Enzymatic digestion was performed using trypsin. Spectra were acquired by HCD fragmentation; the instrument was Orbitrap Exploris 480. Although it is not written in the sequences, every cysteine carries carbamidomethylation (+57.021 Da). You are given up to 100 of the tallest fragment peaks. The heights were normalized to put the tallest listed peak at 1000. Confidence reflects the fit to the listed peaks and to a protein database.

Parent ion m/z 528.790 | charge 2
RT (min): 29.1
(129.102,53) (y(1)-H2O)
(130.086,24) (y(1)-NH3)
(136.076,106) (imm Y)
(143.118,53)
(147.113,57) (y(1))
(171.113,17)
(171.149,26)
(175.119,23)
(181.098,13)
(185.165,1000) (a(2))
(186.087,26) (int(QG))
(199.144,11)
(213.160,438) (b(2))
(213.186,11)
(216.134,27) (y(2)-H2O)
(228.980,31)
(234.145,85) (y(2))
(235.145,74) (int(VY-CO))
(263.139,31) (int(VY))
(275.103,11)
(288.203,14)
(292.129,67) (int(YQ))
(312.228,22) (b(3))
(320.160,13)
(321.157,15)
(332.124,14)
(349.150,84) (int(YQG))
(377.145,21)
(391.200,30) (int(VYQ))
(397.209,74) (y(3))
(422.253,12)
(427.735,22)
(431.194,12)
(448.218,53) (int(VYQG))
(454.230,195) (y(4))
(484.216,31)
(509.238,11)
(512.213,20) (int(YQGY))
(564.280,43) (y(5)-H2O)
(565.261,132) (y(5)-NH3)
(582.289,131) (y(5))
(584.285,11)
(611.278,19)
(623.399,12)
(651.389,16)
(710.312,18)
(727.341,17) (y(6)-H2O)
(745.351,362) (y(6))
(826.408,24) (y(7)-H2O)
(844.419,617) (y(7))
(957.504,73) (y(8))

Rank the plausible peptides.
{"VIVYQGYSK": "99%"}

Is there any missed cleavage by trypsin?
None present.

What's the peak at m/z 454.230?
It is y(4) at m/z 454.230: the last 4 residues (GYSK), charge 1+.

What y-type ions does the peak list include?
y1, y2, y3, y4, y5, y6, y7 and y8.